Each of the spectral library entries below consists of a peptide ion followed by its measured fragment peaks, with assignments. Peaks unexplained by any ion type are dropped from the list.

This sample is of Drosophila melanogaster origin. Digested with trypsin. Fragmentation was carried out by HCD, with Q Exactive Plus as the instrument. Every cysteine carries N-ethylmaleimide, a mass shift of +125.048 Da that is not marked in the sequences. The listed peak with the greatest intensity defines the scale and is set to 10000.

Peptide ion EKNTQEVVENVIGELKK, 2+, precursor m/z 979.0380
147.11 = 752 "y(1)"
240.13 = 1440 "b(2)-H2O"
242.19 = 544 "internal LK"
258.15 = 512 "b(2)"
275.21 = 1089 "y(2)"
354.18 = 308 "b(3)-H2O"
372.19 = 1248 "b(3)"
388.29 = 1276 "y(3)"
455.23 = 311 "b(4)-H2O"
473.24 = 563 "b(4)"
574.36 = 2429 "y(5)"
583.28 = 455 "b(5)-H2O"
601.30 = 578 "b(5)"
687.44 = 1165 "y(6)"
712.32 = 342 "b(6)-H2O"
730.33 = 709 "b(6)"
786.51 = 308 "y(7)"
811.40 = 613 "b(7)-H2O"
829.40 = 1022 "b(7)"
850.47 = 1522 "y(15)^2+"
900.55 = 1274 "y(8)"
905.98 = 559 "b(16)^2+"
910.46 = 337 "b(8)-H2O"
911.45 = 360 "b(8)-NH3"
914.52 = 541 "y(16)^2+"
928.48 = 811 "b(8)"
970.04 = 7343 "precursor-H2O^2+"
970.53 = 10000 "precursor-NH3^2+"
1029.60 = 1799 "y(9)"
1057.52 = 447 "b(9)"
1128.66 = 2569 "y(10)"
1227.73 = 1828 "y(11)"
1252.61 = 371 "b(11)-H2O"
1270.63 = 560 "b(11)"
1356.78 = 1785 "y(12)"
1383.72 = 575 "b(12)"
1467.82 = 299 "y(13)-NH3"
1484.84 = 825 "y(13)"
1569.77 = 532 "b(14)"
1585.88 = 1132 "y(14)"
1682.86 = 506 "b(15)"
1699.92 = 608 "y(15)"
Conf.: 0.99

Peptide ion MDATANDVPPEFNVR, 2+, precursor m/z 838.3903
173.09 = 196 "internal AT"
175.12 = 431 "y(1)"
197.13 = 164 "internal VP"
219.08 = 266 "a(2)"
247.07 = 597 "b(2)"
270.11 = 220 "internal DAT-H2O"
274.19 = 106 "y(2)"
287.14 = 107 "internal TAN"
288.12 = 183 "internal DAT"
301.11 = 129 "internal AND"
318.11 = 509 "b(3)"
329.15 = 136 "internal NDV"
359.16 = 209 "internal DATA"
401.15 = 537 "b(4)-H2O"
402.16 = 268 "internal TAND"
419.16 = 449 "b(4)"
429.73 = 347 "y(7)^2+"
471.23 = 164 "internal PPEF"
472.19 = 435 "b(5)-H2O"
490.20 = 269 "b(5)"
535.30 = 398 "y(4)"
684.34 = 136 "internal PPEFNV"
701.25 = 327 "b(7)-H2O"
702.24 = 380 "b(7)-NH3"
719.27 = 746 "b(7)"
761.39 = 523 "y(6)"
790.34 = 102 "a(8)"
800.33 = 434 "b(8)-H2O"
801.31 = 392 "b(8)-NH3"
818.33 = 424 "b(8)"
829.88 = 937 "precursor-NH3^2+"
841.42 = 277 "y(7)-NH3"
858.45 = 10000 "y(7)"
957.52 = 1202 "y(8)"
995.42 = 837 "b(10)-NH3"
1072.54 = 616 "y(9)"
1186.59 = 1217 "y(10)"
1257.62 = 570 "y(11)"
1258.63 = 574 "y(11) isotope"
1358.67 = 172 "y(12)"
Conf.: 0.99

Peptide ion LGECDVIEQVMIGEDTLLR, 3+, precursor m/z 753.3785
171.11 = 220 "b(2)"
175.12 = 756 "y(1)"
185.16 = 196 "internal VI-CO"
187.07 = 195 "internal GE"
200.14 = 169 "internal QV-CO"
203.12 = 145 "internal VM-CO"
213.16 = 187 "internal VI"
217.08 = 163 "internal DT"
217.14 = 776 "internal MI-CO"
228.13 = 174 "internal QV"
231.12 = 147 "internal VM"
240.10 = 615 "internal EQ-H2O"
243.13 = 240 "internal IE"
245.07 = 733 "internal ED"
245.13 = 252 "internal MI"
258.11 = 690 "internal EQ"
288.20 = 449 "y(2)"
300.16 = 307 "b(3)"
339.17 = 177 "internal EQV-H2O"
357.18 = 159 "internal EQV"
371.19 = 344 "internal IEQ"
401.29 = 246 "y(3)"
443.16 = 166 "internal CDV"
458.76 = 311 "y(8)^2+"
502.34 = 1168 "y(4)"
524.28 = 137 "y(9)^2+"
528.21 = 145 "b(4)"
556.24 = 134 "internal CDVI"
617.36 = 1075 "y(5)"
625.23 = 276 "b(5)-H2O"
643.24 = 378 "b(5)"
714.31 = 236 "a(6)"
724.30 = 331 "b(6)-H2O"
742.31 = 1276 "b(6)"
746.41 = 1489 "y(6)"
785.42 = 354 "y(7)-H2O"
803.43 = 10000 "y(7)"
827.40 = 236 "a(7)"
837.38 = 210 "b(7)-H2O"
855.39 = 1605 "b(7)"
898.50 = 150 "y(8)-H2O"
916.51 = 4399 "y(8)"
966.42 = 154 "b(8)-H2O"
984.43 = 671 "b(8)"
1047.55 = 3459 "y(9)"
1094.48 = 179 "b(9)-H2O"
1095.47 = 281 "b(9)-NH3"
1112.49 = 2491 "b(9)"
1146.62 = 677 "y(10)"
1193.54 = 198 "b(10)-H2O"
1194.54 = 244 "b(10)-NH3"
1211.56 = 1890 "b(10)"
1342.60 = 587 "b(11)"
Conf.: 0.99

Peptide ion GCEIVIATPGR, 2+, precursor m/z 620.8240
86.10 = 6050 "immonium L/I"
102.06 = 1037 "immonium E"
175.12 = 949 "y(1)"
185.13 = 925 "internal IA"
185.16 = 720 "internal IV-CO"
213.16 = 768 "internal IV"
215.14 = 1464 "internal EI-CO"
243.13 = 1442 "internal EI"
258.09 = 2727 "a(2)"
286.09 = 4807 "b(2)"
312.17 = 490 "y(3)-NH3"
329.19 = 2358 "y(3)"
342.20 = 294 "internal EIV"
358.11 = 652 "internal CE"
415.13 = 7075 "b(3)"
430.24 = 3826 "y(4)"
471.19 = 338 "internal CEI"
483.27 = 474 "y(5)-H2O"
500.22 = 1137 "a(4)"
501.28 = 6294 "y(5)"
528.21 = 2341 "b(4)"
596.35 = 463 "y(6)-H2O"
599.29 = 1077 "a(5)"
614.36 = 10000 "y(6)"
627.28 = 1346 "b(5)"
695.42 = 257 "y(7)-H2O"
712.38 = 332 "a(6)"
713.43 = 8350 "y(7)"
740.36 = 317 "b(6)"
826.52 = 2079 "y(8)"
955.56 = 1138 "y(9)"
Conf.: 0.99

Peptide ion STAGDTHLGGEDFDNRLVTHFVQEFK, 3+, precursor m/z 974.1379
239.11 = 402 "internal TH"
242.11 = 658 "b(3)-H2O"
294.18 = 2872 "y(2)"
405.21 = 811 "y(3)-H2O"
423.22 = 734 "y(3)"
432.17 = 819 "b(5)"
515.21 = 388 "b(6)-H2O"
533.22 = 712 "b(6)"
551.28 = 1164 "y(4)"
642.29 = 1359 "a(7)"
650.35 = 929 "y(5)"
652.27 = 884 "b(7)-H2O"
670.28 = 3043 "b(7)"
750.90 = 474 "y(12)-NH3^2+"
755.37 = 1145 "a(8)"
759.41 = 7248 "y(12)^2+"
765.35 = 622 "b(8)-H2O"
783.36 = 5116 "b(8)"
840.39 = 900 "b(9)"
887.76 = 1562 "y(23)^3+"
890.46 = 3067 "y(14)^2+"
911.44 = 3048 "y(24)^3+"
934.49 = 689 "y(7)"
939.46 = 594 "y(15)-NH3^2+"
943.44 = 1089 "b(18)^2+"
945.12 = 514 "y(25)^3+"
945.46 = 1022 "y(25)^3+ isotope"
947.98 = 1087 "y(15)^2+"
968.13 = 7122 "precursor-H2O^3+"
993.96 = 488 "b(19)^2+"
1026.45 = 708 "b(11)"
1035.53 = 1143 "y(8)"
1041.01 = 1607 "y(17)^2+"
1060.51 = 475 "y(18)-H2O^2+"
1062.50 = 923 "b(20)^2+"
1069.52 = 10000 "y(18)^2+"
1126.06 = 4625 "y(19)^2+"
1136.02 = 861 "b(21)^2+"
1141.47 = 2385 "b(12)"
1185.56 = 1496 "b(22)^2+"
1194.59 = 3429 "y(20)^2+"
1236.61 = 487 "y(21)-NH3^2+"
1245.12 = 1801 "y(21)^2+"
1249.58 = 595 "b(23)^2+"
1250.09 = 1348 "b(23)^2+ isotope"
1302.64 = 472 "y(22)^2+"
1314.11 = 2015 "b(24)^2+"
1331.14 = 1066 "y(23)^2+"
1366.66 = 1182 "y(24)^2+"
1403.57 = 3552 "b(14)"
Conf.: 0.99